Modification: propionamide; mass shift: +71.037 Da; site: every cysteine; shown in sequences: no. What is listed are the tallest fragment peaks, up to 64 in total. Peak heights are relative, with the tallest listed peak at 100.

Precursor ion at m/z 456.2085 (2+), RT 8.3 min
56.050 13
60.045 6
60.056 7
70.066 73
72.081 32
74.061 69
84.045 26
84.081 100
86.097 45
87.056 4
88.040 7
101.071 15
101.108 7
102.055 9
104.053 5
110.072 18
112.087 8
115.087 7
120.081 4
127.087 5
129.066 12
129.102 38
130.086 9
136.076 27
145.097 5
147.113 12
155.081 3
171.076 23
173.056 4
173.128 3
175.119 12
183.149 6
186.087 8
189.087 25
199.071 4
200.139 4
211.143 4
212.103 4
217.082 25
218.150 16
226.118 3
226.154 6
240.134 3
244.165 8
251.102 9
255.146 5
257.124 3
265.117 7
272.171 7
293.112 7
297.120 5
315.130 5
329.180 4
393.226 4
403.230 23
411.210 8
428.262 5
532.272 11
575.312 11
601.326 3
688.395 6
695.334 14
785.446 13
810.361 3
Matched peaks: {"y1": 147.11, "y2": 218.15, "y4": 403.23, "y5": 532.27, "y6": 695.33, "y7": 810.36, "b2": 217.08, "y1-H2O": 129.10, "y1-NH3": 130.09, "y2-H2O": 200.14, "y3-NH3": 329.18, "b2-H2O": 199.07, "a1": 74.06, "a2": 189.09, "int. GQA": 257.12, "int. EGQ-H2O": 297.12, "int. EGQ": 315.13, "immonium E-H2O": 84.05, "immonium K-NH3": 84.08, "immonium D": 88.04, "immonium Q": 101.07, "immonium K": 101.11, "immonium E": 102.06, "immonium Y": 136.08}
Candidates:
* TDYEGQAK	99%
Modified residues: none
Theoretical neutral mass: 910.4032 Da
Precursor error: -0.9 ppm
Intensity explained: 52%
Taxon: Homo sapiens
Observed mass: 910.402 Da
Stretches of unproven order: G5-Q6

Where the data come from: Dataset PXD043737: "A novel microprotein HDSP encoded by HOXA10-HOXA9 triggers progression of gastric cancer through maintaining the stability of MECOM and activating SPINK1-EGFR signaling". Derived from Homo sapiens. Proteins were separated by SDS-PAGE, and the band at the HDSP molecular weight or the anti-Flag immunoprecipitates were digested in-gel with trypsin. Analysis was nano-LC-MS/MS on a Q Exactive with a Mascot search against UniProt human. Peptides were generated by digestion with trypsin. The peptide ions were fragmented by HCD; the mass spectrometer was Q Exactive HF.